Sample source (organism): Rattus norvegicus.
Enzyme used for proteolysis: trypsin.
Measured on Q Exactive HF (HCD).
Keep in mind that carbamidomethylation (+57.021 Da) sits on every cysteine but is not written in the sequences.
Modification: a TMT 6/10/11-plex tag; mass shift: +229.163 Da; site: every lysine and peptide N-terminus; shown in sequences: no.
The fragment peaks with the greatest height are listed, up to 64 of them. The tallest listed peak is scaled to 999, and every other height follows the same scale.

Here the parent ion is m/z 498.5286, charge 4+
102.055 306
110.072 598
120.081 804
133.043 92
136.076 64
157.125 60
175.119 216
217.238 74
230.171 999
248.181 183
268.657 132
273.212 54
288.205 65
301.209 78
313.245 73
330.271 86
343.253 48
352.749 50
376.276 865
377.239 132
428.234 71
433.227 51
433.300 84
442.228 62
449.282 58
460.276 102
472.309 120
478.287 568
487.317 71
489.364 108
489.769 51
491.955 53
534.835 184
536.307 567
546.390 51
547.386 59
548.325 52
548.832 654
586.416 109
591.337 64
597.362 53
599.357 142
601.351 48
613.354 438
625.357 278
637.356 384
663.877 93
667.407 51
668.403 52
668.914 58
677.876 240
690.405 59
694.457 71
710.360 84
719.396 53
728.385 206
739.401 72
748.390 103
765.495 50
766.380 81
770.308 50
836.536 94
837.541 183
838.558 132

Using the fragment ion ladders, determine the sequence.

Precursor m/z 498.5286 at 4+ works out to 1990.085 Da neutral mass.

For the y series, read from the C-terminus and start from water plus a proton (19.018):
y1 376.276: +357.258 = K(+229.16)
y2 536.307: +160.031 = C(+57.02)
y3 637.356: +101.049 = T
From: last y ion; to: whole peptide (MH+); difference: 1353.74 = a gap (residues unknown)

Here is the b series, read from the N-terminus and starting from a proton (1.007):
b1 377.239: +376.232 = F with the terminal +229.16
b2 478.287: +101.048 = T
b3 625.357: +147.070 = F
b4 739.401: +114.044 = N

Joining the ladders at b 739.401 and y 637.356: 615.34 = a gap (residues unknown)

That gives FTFN<615.34>TCK; these steps do not settle the rest.

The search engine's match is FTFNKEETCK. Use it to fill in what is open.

K[+229.1629]EE accounts for the 615.34 gap (calc. 615.343).
The whole peptide comes to 1990.080 Da, against 1990.085 measured.

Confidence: 99%
Assigned peaks:
m/z 376.276: y1
m/z 536.307: y2
m/z 268.657: y2^2
m/z 637.356: y3
m/z 377.239: b1
m/z 478.287: b2
m/z 625.357: b3
m/z 739.401: b4
m/z 548.832: b5^2
m/z 613.354: b6^2
m/z 677.876: b7^2
m/z 748.390: y4-H2O
m/z 460.276: b2-H2O
m/z 719.396: b8-H2O^2
m/z 597.362: a3
m/z 472.309: NK internal
m/z 601.351: NKE internal
m/z 102.055: immonium E
m/z 120.081: immonium F
m/z 133.043: immonium C(cam)
m/z 230.171: tag ion